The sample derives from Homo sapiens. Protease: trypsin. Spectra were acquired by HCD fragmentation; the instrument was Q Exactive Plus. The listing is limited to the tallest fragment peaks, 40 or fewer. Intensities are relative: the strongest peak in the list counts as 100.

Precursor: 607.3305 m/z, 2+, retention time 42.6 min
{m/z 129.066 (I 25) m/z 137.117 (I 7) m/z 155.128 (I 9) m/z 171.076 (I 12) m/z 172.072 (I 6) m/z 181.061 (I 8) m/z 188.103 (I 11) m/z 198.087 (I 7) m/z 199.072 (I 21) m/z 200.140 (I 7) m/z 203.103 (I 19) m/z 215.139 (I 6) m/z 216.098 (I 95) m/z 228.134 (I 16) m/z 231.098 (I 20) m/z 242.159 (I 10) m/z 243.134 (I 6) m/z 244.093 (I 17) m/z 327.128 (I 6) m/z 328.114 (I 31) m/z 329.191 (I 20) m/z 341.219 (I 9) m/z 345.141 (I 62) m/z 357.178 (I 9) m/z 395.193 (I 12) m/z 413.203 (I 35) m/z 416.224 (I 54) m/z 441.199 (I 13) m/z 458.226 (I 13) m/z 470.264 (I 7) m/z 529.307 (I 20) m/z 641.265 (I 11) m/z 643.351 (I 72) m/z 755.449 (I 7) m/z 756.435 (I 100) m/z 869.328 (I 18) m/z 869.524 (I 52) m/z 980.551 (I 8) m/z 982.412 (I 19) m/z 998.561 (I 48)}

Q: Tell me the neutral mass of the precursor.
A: The neutral mass is 1212.646 Da, from (m/z − 1.00728) × 2.

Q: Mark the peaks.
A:
155.13: y1 +K[+8.0142]
242.16: y2 +S
329.19: y3 +S
416.22: y4 +S
529.31: y5 +I
643.35: y6 +N
756.44: y7 +I
869.52: y8 +L
998.56: y9 +E
216.10: b2 +TN
345.14: b3 +E
458.23: b4 +L
137.12: y1-H2O
980.55: y9-H2O
198.09: b2-H2O
199.07: b2-NH3
327.13: b3-H2O
328.11: b3-NH3
441.20: b4-NH3
188.10: a2
200.14: internal-IN-CO
215.14: internal-EL-CO
228.13: internal-IN
243.13: internal-EL
244.09: internal-NE
341.22: internal-LIN
357.18: internal-NEL
470.26: internal-NELI

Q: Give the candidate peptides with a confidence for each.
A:
- TNELINISSSK[+8.0142]: 0.99

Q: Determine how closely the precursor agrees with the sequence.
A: Using the theoretical m/z of 607.3293, one obtains an error of +1.9 ppm.

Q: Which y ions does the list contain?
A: y1, y2, y3, y4, y5, y6, y7, y8 and y9.

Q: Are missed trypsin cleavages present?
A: Zero missed sites.

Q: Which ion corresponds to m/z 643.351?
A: The signal at m/z 643.351 corresponds to y6, namely the last 6 residues (NISSSK), charge 1+.